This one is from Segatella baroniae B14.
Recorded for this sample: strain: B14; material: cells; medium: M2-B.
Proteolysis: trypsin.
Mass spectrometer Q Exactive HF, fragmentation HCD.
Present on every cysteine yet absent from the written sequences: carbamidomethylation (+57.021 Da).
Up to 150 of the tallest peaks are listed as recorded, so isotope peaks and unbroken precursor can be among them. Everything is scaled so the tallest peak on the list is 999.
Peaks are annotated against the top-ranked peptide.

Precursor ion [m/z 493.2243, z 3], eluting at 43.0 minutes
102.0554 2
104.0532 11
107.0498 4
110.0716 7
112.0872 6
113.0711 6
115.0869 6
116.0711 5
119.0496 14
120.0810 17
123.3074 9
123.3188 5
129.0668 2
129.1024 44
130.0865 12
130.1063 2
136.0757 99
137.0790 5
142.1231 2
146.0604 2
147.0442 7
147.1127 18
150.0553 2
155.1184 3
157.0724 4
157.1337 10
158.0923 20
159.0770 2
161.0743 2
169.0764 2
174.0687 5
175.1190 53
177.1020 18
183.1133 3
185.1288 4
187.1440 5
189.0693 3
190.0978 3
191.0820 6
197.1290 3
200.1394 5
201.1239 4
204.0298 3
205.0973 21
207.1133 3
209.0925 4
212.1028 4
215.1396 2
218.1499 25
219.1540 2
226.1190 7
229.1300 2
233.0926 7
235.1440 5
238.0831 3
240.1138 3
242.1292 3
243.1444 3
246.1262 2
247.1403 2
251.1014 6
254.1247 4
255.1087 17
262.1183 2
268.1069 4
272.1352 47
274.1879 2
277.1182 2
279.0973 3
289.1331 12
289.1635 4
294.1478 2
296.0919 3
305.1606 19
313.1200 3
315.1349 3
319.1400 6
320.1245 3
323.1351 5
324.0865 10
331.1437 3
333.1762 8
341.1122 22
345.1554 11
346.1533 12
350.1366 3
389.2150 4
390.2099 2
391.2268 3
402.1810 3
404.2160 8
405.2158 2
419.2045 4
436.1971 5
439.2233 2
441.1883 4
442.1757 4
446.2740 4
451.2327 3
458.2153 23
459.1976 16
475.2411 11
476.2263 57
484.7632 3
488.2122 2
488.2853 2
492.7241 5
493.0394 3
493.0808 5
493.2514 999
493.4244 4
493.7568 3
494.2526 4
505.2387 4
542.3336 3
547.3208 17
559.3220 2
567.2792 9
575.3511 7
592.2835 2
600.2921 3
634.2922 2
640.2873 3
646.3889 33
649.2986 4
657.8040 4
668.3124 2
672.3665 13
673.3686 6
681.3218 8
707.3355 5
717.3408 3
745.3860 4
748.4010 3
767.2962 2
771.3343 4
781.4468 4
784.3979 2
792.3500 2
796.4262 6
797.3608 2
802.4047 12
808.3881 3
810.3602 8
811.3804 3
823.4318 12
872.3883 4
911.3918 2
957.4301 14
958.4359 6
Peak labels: 147.11: y1, 218.15: y2, 333.18: y3, 404.22: y4, 567.28: y5, 681.32: y6, 810.36: y7, 957.43: y8, 600.29: y10(2+), 657.80: y11(2+), 279.10: b2, 668.31: b5, 911.39: b7, 129.10: y1-H2O, 130.09: y1-NH3, 200.14: y2-H2O, 201.12: y2-NH3, 792.35: y7-H2O, 251.10: a2, 350.14: int. YAD, 405.22: int. KFE, 505.24: int. DNKF, 102.06: immonium E, 120.08: immonium F, 136.08: immonium Y, 130.11: y1-H2O 13C, 137.08: immonium Y 13C, 219.15: y2 13C, 958.44: y8 13C
Sequence: YDNKFENYADAK 0.99
Calculated monoisotopic mass: 1476.6521 Da; Share of listed intensity explained: 15%; Backbone bonds with an ion: 10 of 11; From protein: UDP-N-acetylmuramoylalanine--D-glutamate ligase (murD, D8DU97); Neutral mass: 1476.651 Da; Order not shown by the fragments: N3-K4